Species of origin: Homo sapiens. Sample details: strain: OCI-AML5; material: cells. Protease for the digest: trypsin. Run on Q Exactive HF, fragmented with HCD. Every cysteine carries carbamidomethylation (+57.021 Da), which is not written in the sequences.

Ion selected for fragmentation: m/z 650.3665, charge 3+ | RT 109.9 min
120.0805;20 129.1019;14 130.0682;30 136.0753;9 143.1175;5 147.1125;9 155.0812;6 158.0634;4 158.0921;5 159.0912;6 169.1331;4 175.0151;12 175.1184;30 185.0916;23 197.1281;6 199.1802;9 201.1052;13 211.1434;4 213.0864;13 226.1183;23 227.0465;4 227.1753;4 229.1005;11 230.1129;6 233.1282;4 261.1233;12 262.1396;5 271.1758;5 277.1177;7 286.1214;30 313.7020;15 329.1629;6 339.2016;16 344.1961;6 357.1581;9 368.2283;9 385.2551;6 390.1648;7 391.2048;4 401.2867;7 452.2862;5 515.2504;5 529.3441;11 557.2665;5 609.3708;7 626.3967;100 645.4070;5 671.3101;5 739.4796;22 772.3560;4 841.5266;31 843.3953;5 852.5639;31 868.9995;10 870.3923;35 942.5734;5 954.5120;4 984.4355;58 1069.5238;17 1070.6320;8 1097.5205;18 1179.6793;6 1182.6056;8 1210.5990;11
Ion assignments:
- y1-NH3+, 158.0921
- y1+, 175.1184
- a2+, 185.0916
- internal-IL-CO, 199.1802
- internal-IP, 211.1434
- b2+, 213.0864
- internal-PQ, 226.1183
- internal-IL, 227.1753
- y2-NH3+, 271.1758
- y5++, 313.7020
- internal-IPQ, 339.2016
- y3+, 401.2867
- internal-LIPQ, 452.2862
- y4+, 529.3441
- b5+, 557.2665
- y5-NH3+, 609.3708
- y5+, 626.3967
- y6+, 739.4796
- y7+, 852.5639
- y15++, 868.9995
- b8+, 870.3923
- b9+, 984.4355
- a10+, 1069.5238
- b10+, 1097.5205
- a11+, 1182.6056
- b11+, 1210.5990
Possible identities:
- [Delta:H(2)C(2)]-DATSRPTDNILIPQLIR [moderate, 80%]